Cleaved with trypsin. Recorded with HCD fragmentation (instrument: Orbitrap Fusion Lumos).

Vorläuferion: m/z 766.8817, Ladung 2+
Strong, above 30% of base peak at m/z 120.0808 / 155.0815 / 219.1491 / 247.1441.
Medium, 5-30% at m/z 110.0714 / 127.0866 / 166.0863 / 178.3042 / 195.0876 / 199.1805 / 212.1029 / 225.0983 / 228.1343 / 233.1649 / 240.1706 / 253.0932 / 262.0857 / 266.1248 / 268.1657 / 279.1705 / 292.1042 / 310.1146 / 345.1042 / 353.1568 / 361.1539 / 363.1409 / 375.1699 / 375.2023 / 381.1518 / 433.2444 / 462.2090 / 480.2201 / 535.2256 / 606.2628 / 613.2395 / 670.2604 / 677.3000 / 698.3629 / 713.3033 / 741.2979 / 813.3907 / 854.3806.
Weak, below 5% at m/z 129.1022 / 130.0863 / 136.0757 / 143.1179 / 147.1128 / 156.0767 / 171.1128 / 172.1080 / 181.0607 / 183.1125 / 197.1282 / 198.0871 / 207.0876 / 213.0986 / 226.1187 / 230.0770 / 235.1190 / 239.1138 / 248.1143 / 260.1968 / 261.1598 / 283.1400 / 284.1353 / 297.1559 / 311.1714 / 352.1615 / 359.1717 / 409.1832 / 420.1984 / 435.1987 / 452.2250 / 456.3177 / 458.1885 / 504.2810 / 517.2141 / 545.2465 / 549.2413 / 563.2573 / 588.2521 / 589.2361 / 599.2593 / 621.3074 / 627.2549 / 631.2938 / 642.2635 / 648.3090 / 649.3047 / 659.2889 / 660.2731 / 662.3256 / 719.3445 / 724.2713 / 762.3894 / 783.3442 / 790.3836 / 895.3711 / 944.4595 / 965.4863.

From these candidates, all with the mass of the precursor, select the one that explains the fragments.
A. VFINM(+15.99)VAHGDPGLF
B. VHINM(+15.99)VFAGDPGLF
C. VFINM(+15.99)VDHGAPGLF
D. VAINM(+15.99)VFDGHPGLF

Answer: C, VFINM(+15.99)VDHGAPGLF.

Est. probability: 0.99
Assigned peaks: 110.0714 (Imm-H) | 120.0808 (Imm-F) | 166.0863 (y1) | 219.1491 (a2) | 226.1187 (int(GAP)) | 247.1441 (b2) | 261.1598 (y2-H2O) | 266.1248 (int(HGA)) | 268.1657 (int(PGL)) | 279.1705 (y2) | 283.1400 (int(GAPG)) | 310.1146 (int(DHG)) | 352.1615 (int(VDH)) | 361.1539 (int(NM(+15.99)V)) | 375.1699 (int(INM(+15.99))) | 375.2023 (int(FIN)) | 381.1518 (int(DHGA)) | 409.1832 (int(VDHG)) | 433.2444 (y4) | 504.2810 (y5) | 621.3074 (b5) | 698.3629 (y7) | 813.3907 (y8) | 965.4863 (b9-CH4SO)